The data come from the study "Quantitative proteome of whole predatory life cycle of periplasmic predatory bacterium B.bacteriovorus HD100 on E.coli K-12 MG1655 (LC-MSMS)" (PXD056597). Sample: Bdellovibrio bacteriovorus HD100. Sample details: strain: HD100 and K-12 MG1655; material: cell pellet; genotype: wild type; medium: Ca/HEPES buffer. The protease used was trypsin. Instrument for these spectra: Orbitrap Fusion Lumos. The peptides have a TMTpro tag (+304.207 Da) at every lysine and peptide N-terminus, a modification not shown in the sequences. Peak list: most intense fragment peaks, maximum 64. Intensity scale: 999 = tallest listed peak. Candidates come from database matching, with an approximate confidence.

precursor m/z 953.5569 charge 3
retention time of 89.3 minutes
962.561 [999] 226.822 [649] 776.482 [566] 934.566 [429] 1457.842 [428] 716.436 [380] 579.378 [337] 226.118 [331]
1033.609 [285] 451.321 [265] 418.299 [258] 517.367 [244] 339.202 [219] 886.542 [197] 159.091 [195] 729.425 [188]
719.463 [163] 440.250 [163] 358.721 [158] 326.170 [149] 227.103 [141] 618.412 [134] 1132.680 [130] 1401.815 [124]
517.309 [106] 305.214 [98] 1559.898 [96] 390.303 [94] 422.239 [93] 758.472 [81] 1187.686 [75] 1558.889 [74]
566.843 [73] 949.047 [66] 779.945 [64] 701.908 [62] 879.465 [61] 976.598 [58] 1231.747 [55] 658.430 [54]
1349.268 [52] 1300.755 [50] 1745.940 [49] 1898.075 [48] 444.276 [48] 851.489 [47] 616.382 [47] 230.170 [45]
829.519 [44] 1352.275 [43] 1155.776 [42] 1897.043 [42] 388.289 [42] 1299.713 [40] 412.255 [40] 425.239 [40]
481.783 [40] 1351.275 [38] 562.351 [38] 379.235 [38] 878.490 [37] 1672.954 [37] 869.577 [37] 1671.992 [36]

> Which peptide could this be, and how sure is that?
LVTTGWPQLTPEVVFGLHQK - highly likely

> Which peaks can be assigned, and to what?
962.561 [b6], 776.482 [b5], 934.566 [a6], 1457.842 [y10], 716.436 [y3], 579.378 [y2], 226.118 [int PQ], 1033.609 [y6], 451.321 [y1], 418.299 [b1], 517.367 [b2], 339.202 [int PQL], 886.542 [y5], 159.091 [immonium W], 729.425 [y10++], 719.463 [b4], 440.250 [int PQLT], 358.721 [y3++], 326.170 [int PEV], 227.103 [int PE], 618.412 [b3], 1132.680 [y7], 1401.815 [b10], 517.309 [y6++], 305.214 [cleaved tag], 1559.898 [y11 iso1], 390.303 [a1], 758.472 [b5-H2O], 1558.889 [y11], 566.843 [y7++], 949.047 [y14++], 779.945 [y11++], 1231.747 [y8], 1300.755 [b9], 616.382 [y8++], 829.519 [y4], 425.239 [int PEVV], 562.351 [y2-NH3]